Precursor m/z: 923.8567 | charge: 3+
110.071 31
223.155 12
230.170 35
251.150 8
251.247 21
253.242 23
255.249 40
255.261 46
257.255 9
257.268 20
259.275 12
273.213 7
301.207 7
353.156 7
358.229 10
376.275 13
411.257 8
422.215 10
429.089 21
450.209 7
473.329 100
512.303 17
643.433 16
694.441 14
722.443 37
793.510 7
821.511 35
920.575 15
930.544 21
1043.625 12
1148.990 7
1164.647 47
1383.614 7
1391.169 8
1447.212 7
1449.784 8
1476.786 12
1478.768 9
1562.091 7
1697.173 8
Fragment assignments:
mz,ion
376.275,y1 +K(tmt)
473.329,y2 +P
643.433,y4 +GL
930.544,y7 +SAE
1043.625,y8 +L
301.207,b1 +(tmt)-A
358.229,b2 +G
512.303,b4 +PG
722.443,b6 +PL
821.511,b7 +V
920.575,b8 +V
1164.647,b10 +ED
1476.786,b13 +PSQ
273.213,a1
694.441,a6
793.510,a7
223.155,internal HL-CO
251.150,internal HL
353.156,internal SQH
450.209,internal PSQH
110.071,imm. H
230.170,whole tag
Candidate: (tmt)-AGPGPLVVEDPSQHLLSAEGLPK(tmt)
Posterior probability: 99%
Close rivals: n/a
Chemical formula: C119[13C]8H207N29[15N]2O37 | Monoisotopic mass: 2768.5478 Da | Precursor error: +0.2 ppm | Intensity explained: 63% | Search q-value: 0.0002 | Observed mass: 2768.548 Da | Residues whose order the peaks leave open: P3-G4, P5-L6, E9-D10, P11-Q13, H14-L15, S17-E19, G20-L21

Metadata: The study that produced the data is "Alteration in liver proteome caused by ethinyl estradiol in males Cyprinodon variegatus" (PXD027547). The material is from Cyprinodon variegatus. Sample details: run type: fraction series; material: liver; sex: male; TMT mix: 5 ethinyl estradiol 100 ng/L pools and 5 solvent control (DMSO) pools; time: 7 days exposure. The proteins were cleaved with trypsin. Mass spectrometer used: LTQ Orbitrap Elite.